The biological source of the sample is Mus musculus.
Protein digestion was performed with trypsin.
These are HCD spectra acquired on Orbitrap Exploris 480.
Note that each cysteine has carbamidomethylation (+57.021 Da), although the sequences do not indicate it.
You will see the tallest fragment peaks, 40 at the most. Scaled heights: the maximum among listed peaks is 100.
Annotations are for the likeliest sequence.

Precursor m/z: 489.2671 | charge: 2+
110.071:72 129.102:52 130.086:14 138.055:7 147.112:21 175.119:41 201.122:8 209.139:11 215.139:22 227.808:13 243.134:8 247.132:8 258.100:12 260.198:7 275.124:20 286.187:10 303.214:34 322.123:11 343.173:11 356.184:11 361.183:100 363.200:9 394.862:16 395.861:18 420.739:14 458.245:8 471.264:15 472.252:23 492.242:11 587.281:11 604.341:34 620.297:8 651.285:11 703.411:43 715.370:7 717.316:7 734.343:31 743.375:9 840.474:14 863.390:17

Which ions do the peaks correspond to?
175.119 y1 +R, 604.341 y6, 703.411 y7 +V, 840.474 y8 +H, 420.739 y8^2, 275.124 b2 +HH, 356.184 b3-H2O, 247.132 a2, 110.071 imm(H)

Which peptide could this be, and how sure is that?
* HHVSAVTAR, 98%

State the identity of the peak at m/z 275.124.
That's b2 at m/z 275.124, in other words the first 2 residues (HH), charge 1+.

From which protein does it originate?
Protein zwilch homolog (Zwilch, Q8R060), residues 193 to 201.

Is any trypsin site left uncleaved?
No missed sites.